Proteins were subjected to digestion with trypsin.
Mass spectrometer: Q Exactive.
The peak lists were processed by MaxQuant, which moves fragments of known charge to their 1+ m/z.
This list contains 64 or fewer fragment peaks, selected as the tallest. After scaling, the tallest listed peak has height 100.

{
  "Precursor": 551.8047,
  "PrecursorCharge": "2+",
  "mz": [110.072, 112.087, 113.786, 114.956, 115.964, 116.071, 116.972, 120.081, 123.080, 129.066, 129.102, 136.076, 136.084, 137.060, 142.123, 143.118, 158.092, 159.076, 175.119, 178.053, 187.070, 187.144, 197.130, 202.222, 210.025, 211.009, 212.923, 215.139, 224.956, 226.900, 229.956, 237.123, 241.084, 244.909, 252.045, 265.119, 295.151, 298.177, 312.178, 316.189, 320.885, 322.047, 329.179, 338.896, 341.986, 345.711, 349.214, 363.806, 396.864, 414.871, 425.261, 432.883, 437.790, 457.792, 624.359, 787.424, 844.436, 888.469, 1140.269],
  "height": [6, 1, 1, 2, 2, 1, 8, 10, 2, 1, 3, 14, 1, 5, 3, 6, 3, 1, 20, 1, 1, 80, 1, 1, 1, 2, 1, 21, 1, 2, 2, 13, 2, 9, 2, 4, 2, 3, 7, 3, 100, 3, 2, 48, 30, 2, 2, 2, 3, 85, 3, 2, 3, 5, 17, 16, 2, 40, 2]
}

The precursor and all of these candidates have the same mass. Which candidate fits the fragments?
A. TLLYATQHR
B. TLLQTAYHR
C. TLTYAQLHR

Best fit: C

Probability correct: 0.99
Fragment ions: Imm-H = 110.07, Imm-R-NH3 = 112.09, Imm-Y = 136.08, y1-NH3 = 158.09, y1 = 175.12, a2 = 187.14, b2-H2O = 197.13, b2 = 215.14, y2-NH3 = 295.15, b3-H2O = 298.18, y2 = 312.18, b3 = 316.19, y3 = 425.26, y5 = 624.36, y6 = 787.42, y7 = 888.47